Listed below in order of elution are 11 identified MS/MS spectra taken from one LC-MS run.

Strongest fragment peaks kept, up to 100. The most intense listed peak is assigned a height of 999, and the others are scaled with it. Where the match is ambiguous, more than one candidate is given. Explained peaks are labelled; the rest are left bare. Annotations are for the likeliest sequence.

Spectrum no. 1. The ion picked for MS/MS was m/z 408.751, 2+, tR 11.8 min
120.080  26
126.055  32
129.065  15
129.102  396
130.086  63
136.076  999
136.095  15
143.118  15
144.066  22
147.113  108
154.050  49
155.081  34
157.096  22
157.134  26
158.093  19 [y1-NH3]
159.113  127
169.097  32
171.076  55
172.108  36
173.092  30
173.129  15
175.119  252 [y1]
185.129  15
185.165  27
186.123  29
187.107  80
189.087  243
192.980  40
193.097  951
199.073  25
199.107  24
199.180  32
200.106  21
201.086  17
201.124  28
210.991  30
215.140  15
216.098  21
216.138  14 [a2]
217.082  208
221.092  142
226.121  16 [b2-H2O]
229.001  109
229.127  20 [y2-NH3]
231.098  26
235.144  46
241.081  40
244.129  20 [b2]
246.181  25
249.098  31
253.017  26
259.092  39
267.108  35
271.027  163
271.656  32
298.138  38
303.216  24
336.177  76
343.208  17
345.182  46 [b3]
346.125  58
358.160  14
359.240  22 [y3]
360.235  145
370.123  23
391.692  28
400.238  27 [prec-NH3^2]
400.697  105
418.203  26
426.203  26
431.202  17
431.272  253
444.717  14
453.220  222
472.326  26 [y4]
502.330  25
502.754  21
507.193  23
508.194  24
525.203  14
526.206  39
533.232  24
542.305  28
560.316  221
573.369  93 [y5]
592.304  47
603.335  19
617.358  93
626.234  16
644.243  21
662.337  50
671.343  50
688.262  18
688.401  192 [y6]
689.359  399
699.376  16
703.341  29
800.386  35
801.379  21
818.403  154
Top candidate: KDTLLAR (prob. 0.90)
Formula: C35H65N11O11
Theoretical neutral mass: 815.4865 Da
Share of listed intensity explained: 9%
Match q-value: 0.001
Neutral mass: 815.487 Da
Another precursor seems to contribute: GYVSEEEAGKR (3+, m/z 408.87): b2 (221.092), y2 (303.216), y3 (360.235), y4 (431.272), y5 (560.316), y6 (689.359), y7 (818.403)

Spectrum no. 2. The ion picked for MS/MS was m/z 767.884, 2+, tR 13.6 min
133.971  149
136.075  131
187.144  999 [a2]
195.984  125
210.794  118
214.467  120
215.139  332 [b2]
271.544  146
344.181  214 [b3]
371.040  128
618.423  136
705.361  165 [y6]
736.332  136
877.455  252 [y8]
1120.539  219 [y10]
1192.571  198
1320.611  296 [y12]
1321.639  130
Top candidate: TIEANETATEEAKK (prob. 0.90)
Formula: C63H107N17O27
Theoretical neutral mass: 1533.7522 Da
Share of listed intensity explained: 62%
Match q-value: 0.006
Neutral mass: 1533.753 Da

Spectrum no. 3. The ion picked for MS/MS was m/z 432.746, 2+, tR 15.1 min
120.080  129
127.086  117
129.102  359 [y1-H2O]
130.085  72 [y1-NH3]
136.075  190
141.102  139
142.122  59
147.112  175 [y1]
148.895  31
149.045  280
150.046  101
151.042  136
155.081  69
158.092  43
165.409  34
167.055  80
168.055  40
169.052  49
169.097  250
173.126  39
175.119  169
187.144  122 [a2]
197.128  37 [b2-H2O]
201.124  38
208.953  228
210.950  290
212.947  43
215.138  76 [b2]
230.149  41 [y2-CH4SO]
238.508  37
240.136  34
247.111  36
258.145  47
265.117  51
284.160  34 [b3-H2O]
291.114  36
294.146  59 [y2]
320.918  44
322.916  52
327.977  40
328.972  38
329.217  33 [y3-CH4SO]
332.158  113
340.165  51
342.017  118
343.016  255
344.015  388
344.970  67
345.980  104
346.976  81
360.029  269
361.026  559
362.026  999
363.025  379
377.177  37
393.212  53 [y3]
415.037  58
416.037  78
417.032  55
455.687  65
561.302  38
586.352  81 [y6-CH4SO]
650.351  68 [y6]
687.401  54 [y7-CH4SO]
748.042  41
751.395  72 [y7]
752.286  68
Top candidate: ITSAVVM(ox)K (prob. 0.90)
Formula: C37H69N9O12S
Theoretical neutral mass: 863.4786 Da
Share of listed intensity explained: 16%
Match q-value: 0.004
Neutral mass: 863.477 Da

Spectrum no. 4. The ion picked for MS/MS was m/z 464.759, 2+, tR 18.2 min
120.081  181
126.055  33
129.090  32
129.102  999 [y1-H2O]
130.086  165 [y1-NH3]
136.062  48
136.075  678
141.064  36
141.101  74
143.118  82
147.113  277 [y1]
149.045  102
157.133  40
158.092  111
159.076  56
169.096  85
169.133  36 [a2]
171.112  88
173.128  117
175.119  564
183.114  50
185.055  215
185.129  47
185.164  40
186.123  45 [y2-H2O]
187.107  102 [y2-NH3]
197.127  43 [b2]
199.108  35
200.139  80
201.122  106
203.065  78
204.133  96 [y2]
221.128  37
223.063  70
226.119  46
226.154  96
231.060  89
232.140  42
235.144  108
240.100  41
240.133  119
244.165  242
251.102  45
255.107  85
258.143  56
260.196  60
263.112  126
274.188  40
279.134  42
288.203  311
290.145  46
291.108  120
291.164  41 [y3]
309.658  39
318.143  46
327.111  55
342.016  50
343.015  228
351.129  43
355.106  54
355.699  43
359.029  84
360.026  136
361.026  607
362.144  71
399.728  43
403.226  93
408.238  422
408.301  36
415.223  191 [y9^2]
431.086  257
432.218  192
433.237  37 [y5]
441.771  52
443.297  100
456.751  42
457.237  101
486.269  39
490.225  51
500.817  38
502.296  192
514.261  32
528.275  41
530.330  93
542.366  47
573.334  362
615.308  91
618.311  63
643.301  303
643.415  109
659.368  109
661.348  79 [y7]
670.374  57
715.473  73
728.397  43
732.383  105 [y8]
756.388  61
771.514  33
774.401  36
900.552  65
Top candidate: VPADLAASGK (prob. 0.90)
Formula: C40H69N11O14
Theoretical neutral mass: 927.5025 Da
Share of listed intensity explained: 19%
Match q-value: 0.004
Neutral mass: 927.503 Da
Another precursor seems to contribute: DREIELR (2+, m/z 465.75): y1 (175.119), y2 (288.203), b4 (514.261), y4 (530.330), b5 (643.301), y5 (659.368), b6 (756.388)

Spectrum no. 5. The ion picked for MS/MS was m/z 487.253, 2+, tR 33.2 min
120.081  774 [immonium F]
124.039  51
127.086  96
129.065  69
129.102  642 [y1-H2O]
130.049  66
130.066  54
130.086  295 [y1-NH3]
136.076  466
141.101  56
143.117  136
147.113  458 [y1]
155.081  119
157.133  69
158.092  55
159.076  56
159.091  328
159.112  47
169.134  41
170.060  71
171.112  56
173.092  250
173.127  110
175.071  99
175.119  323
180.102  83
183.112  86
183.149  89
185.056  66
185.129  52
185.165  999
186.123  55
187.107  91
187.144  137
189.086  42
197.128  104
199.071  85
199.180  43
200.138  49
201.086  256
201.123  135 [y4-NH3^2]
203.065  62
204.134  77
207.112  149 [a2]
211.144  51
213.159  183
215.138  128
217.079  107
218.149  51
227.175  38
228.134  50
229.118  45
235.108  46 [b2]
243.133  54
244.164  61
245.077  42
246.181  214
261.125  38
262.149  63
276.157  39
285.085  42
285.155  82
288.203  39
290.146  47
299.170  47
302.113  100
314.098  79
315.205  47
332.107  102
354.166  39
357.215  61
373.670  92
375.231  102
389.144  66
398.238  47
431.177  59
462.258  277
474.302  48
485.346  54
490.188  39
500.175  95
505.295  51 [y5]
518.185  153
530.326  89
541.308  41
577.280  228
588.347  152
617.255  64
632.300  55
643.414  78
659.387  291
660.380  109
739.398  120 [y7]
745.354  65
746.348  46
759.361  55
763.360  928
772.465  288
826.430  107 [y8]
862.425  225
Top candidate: FSSFSTGLK (prob. 0.98)
Formula: C45H68N10O14
Theoretical neutral mass: 972.4916 Da
Share of listed intensity explained: 21%
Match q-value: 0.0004
Neutral mass: 972.491 Da

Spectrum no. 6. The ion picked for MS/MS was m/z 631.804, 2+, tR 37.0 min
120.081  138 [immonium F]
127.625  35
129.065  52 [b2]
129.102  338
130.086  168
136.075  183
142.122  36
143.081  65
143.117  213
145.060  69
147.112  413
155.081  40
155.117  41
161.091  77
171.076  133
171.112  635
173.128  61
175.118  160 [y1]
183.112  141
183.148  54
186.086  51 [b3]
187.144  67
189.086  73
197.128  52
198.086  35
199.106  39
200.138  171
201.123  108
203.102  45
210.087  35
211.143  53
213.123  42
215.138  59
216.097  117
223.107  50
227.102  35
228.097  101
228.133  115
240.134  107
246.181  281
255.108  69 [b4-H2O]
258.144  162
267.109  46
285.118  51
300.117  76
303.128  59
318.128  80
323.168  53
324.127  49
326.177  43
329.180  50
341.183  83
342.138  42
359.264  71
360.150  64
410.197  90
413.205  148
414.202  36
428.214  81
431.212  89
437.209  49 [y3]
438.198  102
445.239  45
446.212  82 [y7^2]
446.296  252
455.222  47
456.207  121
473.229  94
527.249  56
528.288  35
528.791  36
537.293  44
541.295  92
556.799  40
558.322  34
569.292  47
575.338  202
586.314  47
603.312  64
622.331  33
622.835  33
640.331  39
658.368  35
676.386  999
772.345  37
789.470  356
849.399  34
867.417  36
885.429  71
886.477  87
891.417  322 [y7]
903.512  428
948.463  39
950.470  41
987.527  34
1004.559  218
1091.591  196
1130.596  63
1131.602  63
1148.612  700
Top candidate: GAGSVPEEVFDR (prob. 0.90)
Formula: C54H83N15O20
Theoretical neutral mass: 1261.5939 Da
Share of listed intensity explained: 8%
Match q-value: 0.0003
Neutral mass: 1261.593 Da
Another precursor seems to contribute: IGSTNITESIVK (2+, m/z 631.35): y1 (147.112), b2 (171.112), y2 (246.181), b3 (258.144), y3 (359.264), y4 (446.296), y5 (575.338), b6 (586.314), y6 (676.386), y7 (789.470), y8 (903.512), y9 (1004.559), y10 (1091.591), y11 (1148.612)

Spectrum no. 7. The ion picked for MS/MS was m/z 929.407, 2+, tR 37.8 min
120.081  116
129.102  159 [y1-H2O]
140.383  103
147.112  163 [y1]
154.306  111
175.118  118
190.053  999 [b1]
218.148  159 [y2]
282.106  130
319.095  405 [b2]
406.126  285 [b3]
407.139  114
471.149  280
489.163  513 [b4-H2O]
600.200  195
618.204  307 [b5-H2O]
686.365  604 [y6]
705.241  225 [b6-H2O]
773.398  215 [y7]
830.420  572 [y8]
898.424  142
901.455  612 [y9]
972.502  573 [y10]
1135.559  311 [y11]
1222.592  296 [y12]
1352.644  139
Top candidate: (ac)-M(ox)ESTESYAAGSPEELAK (prob. 0.99)
Formula: C77H120N18O33S
Theoretical neutral mass: 1856.7986 Da
Share of listed intensity explained: 82%
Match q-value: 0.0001
Neutral mass: 1856.799 Da

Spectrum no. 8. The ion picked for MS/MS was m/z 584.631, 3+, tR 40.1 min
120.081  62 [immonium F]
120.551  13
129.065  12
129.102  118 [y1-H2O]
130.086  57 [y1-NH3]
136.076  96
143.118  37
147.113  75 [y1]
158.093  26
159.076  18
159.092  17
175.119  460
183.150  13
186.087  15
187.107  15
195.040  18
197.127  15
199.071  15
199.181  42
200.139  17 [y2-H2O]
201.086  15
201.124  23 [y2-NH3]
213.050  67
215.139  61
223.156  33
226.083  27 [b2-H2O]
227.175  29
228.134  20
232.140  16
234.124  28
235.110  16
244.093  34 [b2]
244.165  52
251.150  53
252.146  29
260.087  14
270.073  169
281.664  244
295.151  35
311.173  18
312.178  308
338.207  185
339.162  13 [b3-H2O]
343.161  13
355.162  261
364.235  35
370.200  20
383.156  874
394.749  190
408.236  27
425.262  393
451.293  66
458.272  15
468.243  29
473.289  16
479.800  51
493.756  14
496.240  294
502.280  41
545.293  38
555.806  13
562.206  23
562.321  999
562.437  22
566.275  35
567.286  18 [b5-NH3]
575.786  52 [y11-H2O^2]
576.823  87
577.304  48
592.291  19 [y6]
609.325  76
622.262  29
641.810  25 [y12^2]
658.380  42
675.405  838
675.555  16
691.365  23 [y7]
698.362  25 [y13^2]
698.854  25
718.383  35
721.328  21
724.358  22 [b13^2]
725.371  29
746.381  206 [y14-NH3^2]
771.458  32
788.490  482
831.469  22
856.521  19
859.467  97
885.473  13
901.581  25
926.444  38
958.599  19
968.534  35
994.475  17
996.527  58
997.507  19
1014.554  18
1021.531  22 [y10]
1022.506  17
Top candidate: ENILNFSDKVEGTSAK (prob. 0.90)
Formula: C75H122N20O28
Theoretical neutral mass: 1750.8737 Da
Share of listed intensity explained: 10%
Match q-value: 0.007
Neutral mass: 1750.871 Da

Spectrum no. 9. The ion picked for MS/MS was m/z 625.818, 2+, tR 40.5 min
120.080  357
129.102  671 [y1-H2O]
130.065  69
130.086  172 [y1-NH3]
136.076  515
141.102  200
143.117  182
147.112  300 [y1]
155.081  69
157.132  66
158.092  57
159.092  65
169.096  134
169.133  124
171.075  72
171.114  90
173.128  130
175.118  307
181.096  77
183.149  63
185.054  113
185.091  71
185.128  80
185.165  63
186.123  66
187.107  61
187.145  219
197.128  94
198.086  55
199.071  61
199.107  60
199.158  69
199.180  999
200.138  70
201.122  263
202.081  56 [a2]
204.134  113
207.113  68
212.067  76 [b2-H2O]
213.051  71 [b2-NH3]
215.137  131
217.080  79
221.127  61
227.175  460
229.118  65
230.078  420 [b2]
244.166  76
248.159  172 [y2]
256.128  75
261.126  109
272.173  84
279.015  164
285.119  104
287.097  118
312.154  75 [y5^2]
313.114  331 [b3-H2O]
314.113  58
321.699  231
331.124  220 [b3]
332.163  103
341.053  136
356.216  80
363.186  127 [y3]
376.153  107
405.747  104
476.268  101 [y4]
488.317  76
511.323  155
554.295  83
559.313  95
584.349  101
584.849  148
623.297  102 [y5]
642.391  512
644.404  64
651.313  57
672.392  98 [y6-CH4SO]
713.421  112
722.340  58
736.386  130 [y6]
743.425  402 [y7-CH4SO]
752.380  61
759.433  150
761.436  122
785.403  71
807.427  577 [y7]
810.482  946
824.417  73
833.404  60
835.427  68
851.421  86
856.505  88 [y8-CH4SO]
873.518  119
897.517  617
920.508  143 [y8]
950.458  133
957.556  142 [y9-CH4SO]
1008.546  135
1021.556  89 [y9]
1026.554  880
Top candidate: DNTIAIM(ox)LDTK (prob. 0.99)
Formula: C52H91N13O20S
Theoretical neutral mass: 1249.6224 Da
Share of listed intensity explained: 27%
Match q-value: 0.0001
Neutral mass: 1249.621 Da
Another precursor seems to contribute: VEM(ox)LDGVTIVR (2+, m/z 624.34): y1 (175.118), b2 (229.118), b3 (376.153), y4 (488.317), y6 (644.404), y7 (759.433)

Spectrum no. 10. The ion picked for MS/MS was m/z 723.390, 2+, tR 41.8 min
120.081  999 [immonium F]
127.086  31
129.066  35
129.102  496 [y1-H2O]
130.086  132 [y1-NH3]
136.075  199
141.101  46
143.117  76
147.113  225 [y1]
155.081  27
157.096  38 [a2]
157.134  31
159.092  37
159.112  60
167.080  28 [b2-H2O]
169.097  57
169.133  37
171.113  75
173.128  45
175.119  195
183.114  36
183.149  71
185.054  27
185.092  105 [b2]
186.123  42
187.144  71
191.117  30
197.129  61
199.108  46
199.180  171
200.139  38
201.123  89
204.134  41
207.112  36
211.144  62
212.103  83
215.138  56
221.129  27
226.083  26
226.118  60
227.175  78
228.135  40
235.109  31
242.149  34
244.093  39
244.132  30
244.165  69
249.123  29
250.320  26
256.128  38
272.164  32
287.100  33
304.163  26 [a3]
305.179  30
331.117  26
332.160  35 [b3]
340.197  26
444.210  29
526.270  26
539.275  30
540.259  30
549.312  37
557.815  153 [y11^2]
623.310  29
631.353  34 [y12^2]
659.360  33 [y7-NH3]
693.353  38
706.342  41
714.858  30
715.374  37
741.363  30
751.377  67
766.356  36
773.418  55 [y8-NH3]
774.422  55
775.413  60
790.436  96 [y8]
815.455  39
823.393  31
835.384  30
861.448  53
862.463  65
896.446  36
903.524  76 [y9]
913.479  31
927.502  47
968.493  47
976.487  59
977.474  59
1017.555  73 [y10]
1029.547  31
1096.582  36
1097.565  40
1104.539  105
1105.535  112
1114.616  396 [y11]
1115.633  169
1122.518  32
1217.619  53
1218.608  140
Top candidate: (ac)-AAFPNLNSGSGLKK (prob. 0.90)
Formula: C64H104N18O20
Theoretical neutral mass: 1444.7674 Da
Share of listed intensity explained: 41%
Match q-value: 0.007
Neutral mass: 1444.765 Da

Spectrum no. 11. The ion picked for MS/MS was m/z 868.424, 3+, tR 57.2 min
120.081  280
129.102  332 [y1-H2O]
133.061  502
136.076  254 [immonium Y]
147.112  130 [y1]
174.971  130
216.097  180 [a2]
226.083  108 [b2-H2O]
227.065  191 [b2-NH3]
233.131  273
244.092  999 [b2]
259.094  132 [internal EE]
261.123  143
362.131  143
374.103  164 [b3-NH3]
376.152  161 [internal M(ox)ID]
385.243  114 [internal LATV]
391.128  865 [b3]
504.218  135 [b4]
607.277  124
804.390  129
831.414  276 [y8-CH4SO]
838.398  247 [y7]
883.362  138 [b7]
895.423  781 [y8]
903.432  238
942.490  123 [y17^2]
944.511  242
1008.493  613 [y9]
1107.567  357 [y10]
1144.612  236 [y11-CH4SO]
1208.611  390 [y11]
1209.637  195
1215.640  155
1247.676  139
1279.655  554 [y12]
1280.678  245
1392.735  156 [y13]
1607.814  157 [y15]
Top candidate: DQM(ox)IDTYLNTLATVLGSM(ox)EEAKK (prob. 0.99)
Formula: C110H183N27O41S2
Theoretical neutral mass: 2602.2506 Da
Share of listed intensity explained: 73%
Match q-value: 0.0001
Neutral mass: 2602.250 Da

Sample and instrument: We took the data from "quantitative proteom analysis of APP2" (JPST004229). The sample was obtained from Arabidopsis thaliana. The proteins had been digested by trypsin. Spectra were recorded on Orbitrap Exploris 480 using HCD fragmentation.